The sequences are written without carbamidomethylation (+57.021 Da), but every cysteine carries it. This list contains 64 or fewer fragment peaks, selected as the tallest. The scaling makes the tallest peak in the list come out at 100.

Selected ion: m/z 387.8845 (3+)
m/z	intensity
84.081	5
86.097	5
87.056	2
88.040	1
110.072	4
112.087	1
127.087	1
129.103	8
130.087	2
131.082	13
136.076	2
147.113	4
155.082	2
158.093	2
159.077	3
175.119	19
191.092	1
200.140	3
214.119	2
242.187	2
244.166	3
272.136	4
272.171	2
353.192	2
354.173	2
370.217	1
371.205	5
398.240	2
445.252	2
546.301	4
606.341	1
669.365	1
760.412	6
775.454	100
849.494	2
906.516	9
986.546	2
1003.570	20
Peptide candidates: {"SAPGPRPTPGPK": "very high, 99%"}
Monoisotopic mass: 1160.6302 Da; Explained intensity: 31%; From protein: Translation initiation factor IF-2 (infB, A0ABY3YYQ4); Protein's organism: Streptomyces rimosus; Order taken from the database: S1-A2, P5-T8, P9-G10
Peak identities: {"K-NH3 immonium": 84.081, "R-NH3 immonium": 112.087, "y1-H2O": 129.103, "y1-NH3": 130.087, "a2": 131.082, "y1": 147.113, "b2": 159.077, "y2": 244.166, "y4": 398.240, "y9-NH3(2+)": 445.252, "internal PGPRPT": 606.341, "y8": 849.494, "y9": 906.516, "y10-NH3": 986.546, "y10": 1003.570}

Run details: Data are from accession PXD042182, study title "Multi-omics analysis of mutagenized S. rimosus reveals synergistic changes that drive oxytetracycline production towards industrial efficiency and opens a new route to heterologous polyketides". Source species: Streptomyces rimosus subsp. rimosus. Conditions of this sample: material: cells. Cleaved with trypsin. The data come from Q Exactive HF. Where isotope peaks gave a fragment's charge, it was converted to its singly charged m/z.